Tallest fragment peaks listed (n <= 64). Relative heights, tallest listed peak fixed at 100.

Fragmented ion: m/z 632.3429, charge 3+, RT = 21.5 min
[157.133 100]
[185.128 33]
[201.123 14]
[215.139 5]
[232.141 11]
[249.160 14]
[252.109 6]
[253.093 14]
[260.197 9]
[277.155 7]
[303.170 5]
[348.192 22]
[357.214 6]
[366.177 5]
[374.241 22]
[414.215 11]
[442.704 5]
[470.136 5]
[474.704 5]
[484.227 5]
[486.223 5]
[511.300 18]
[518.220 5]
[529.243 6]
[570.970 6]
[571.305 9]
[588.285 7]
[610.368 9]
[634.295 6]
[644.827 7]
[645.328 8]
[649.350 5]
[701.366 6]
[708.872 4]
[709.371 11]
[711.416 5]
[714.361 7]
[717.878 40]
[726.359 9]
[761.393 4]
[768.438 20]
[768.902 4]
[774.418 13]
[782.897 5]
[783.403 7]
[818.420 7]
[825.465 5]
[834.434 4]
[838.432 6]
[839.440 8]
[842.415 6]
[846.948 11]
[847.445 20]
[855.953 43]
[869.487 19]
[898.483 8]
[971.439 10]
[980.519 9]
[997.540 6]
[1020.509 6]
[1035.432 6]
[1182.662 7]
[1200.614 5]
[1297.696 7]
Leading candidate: AIYLHDK(+57.02)QTGTVHNLK
Estimated probability: 0.90
PTMs: carbamidomethylation on K7; Chemical formula: C84H135N25O25; Precursor mass error: +0.4 ppm; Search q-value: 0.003; Protein match: T9SS type A sorting domain-containing protein (Fjoh_3108, A5FF99); Location: 152-167; Organism: Flavobacterium johnsoniae; Order taken from the database: A1-I2, L15-K16
Matched peaks:
[157.133 100] = a2
[185.128 33] = b2
[201.123 14] = internal-TV
[215.139 5] = none
[232.141 11] = none
[249.160 14] = internal-IY-CO
[252.109 6] = internal-HN
[253.093 14] = internal-HD
[260.197 9] = y2
[277.155 7] = internal-IY
[303.170 5] = none
[348.192 22] = b3
[357.214 6] = y3-NH3
[366.177 5] = internal-LHD
[374.241 22] = y3
[414.215 11] = internal-YLH
[442.704 5] = none
[470.136 5] = none
[474.704 5] = none
[484.227 5] = none
[486.223 5] = none
[511.300 18] = y4
[518.220 5] = none
[529.243 6] = internal-YLHD
[570.970 6] = y14+++
[571.305 9] = y14+++ 13C
[588.285 7] = none
[610.368 9] = y5
[634.295 6] = none
[644.827 7] = none
[645.328 8] = none
[649.350 5] = y11++
[701.366 6] = none
[708.872 4] = y12-H2O++
[709.371 11] = y12-NH3++
[711.416 5] = y6
[714.361 7] = none
[717.878 40] = y12++
[726.359 9] = none
[761.393 4] = b13++
[768.438 20] = y7
[768.902 4] = none
[774.418 13] = y13++
[782.897 5] = none
[783.403 7] = none
[818.420 7] = b14++
[825.465 5] = none
[834.434 4] = none
[838.432 6] = none
[839.440 8] = none
[842.415 6] = none
[846.948 11] = y14-H2O++
[847.445 20] = y14-NH3++
[855.953 43] = y14++
[869.487 19] = y8
[898.483 8] = b7
[971.439 10] = none
[980.519 9] = y9-NH3
[997.540 6] = y9
[1020.509 6] = none
[1035.432 6] = none
[1182.662 7] = y10
[1200.614 5] = none
[1297.696 7] = y11

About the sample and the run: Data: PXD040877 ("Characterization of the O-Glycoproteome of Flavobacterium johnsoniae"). The analysed material came from Flavobacterium johnsoniae UW101. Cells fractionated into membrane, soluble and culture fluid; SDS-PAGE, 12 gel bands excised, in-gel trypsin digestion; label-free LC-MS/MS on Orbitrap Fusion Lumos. Digestion enzyme: trypsin. What were the spectra measured on? Orbitrap Fusion Lumos.